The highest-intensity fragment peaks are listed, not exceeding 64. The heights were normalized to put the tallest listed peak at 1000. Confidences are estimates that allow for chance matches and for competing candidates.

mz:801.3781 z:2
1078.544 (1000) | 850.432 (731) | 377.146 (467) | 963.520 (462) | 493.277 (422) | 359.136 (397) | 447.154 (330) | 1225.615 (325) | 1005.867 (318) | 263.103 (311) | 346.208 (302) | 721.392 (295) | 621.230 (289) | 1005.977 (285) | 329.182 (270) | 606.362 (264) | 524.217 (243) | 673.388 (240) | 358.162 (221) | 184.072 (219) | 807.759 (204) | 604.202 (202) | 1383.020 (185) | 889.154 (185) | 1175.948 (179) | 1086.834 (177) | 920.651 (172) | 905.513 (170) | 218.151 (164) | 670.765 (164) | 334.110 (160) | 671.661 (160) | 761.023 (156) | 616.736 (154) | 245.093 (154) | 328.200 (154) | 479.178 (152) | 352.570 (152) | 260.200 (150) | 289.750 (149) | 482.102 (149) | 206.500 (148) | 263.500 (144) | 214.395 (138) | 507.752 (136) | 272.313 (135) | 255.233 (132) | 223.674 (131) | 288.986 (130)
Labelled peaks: 218.151: y2 +AK | 346.208: y3 +Q | 493.277: y4 +F | 606.362: y5 +L | 721.392: y6 +D | 850.432: y7 +E | 963.520: y8 +I | 1078.544: y9 +D | 1225.615: y10 +F | 263.103: b2 +(+27.99)-FS | 377.146: b3 +N | 524.217: b4 +F | 328.200: y3-H2O | 329.182: y3-NH3 | 245.093: b2-H2O | 359.136: b3-H2O | 621.230: b5-H2O | 358.162: internal-DIE
Peptide call: (+27.99)-FSNFDIEDLFQAK
ID confidence: strong
Modified residues: formylation on the N-terminus; Formula: C74H104N16O24; Error: +0.4 ppm; Matched intensity: 54%; Protein match: Protein PSP2 (PSP2, P50109); Protein positions: 120-132; Taxon: Saccharomyces cerevisiae; Measured neutral mass: 1600.742 Da; Order not shown by the fragments: F1-S2, A12-K13

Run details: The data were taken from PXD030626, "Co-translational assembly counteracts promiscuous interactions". This one is from Saccharomyces cerevisiae. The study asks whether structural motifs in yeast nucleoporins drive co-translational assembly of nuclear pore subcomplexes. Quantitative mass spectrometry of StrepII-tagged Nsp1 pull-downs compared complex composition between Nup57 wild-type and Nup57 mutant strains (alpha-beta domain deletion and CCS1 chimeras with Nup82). Sample details: material: affinity pull-down eluate. Proteolysis was carried out with trypsin. Instrument for these spectra: Orbitrap Fusion Lumos. Fragments with a clear isotope pattern were recalculated as singly charged ions.